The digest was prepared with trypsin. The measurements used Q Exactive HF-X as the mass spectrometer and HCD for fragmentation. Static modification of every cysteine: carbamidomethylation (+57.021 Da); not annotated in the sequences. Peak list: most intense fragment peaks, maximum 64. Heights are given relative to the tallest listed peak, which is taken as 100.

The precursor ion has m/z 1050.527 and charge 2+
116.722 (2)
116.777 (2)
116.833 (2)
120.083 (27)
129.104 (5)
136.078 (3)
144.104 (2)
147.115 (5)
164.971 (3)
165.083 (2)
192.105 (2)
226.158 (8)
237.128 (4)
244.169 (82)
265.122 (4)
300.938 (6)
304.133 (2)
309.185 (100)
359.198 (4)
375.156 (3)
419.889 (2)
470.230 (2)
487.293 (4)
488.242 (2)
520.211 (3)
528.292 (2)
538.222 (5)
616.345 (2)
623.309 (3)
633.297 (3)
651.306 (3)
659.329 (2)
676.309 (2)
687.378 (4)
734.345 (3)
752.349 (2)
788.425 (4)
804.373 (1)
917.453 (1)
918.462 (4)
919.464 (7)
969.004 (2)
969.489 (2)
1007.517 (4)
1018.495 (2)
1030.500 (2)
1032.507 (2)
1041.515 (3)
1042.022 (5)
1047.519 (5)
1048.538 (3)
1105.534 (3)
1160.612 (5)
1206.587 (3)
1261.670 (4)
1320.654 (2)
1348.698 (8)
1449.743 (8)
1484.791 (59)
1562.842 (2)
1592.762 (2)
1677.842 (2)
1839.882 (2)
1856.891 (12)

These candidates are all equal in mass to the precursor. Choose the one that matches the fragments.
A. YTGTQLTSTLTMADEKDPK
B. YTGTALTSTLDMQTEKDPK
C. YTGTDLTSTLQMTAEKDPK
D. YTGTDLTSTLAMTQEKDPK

Answer: C
Series b and y, matched ions: 8 for A, 8 for B, 19 for C and 16 for D.

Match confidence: firm
Interpreted peaks:
- y1-H2O, 129.104
- immonium Y, 136.078
- y1, 147.115
- y2-H2O, 226.158
- a2, 237.128
- y2, 244.169
- b2, 265.122
- b3-H2O, 304.133
- y3, 359.198
- internal-TGTD, 375.156
- internal-EKDP, 470.230
- y4, 487.293
- b5-H2O, 520.211
- b5, 538.222
- y5, 616.345
- a6, 623.309
- b6-H2O, 633.297
- b6, 651.306
- y6, 687.378
- b7-H2O, 734.345
- b7, 752.349
- y7, 788.425
- y17^2, 918.462
- y8, 919.464
- y18^2, 969.004
- y9-NH3, 1030.500
- p-H2O^2, 1041.515
- p-NH3^2, 1042.022
- y9, 1047.519
- y10, 1160.612
- y11, 1261.670
- y12, 1348.698
- y13, 1449.743
- y14, 1562.842
- y15, 1677.842
- b17, 1856.891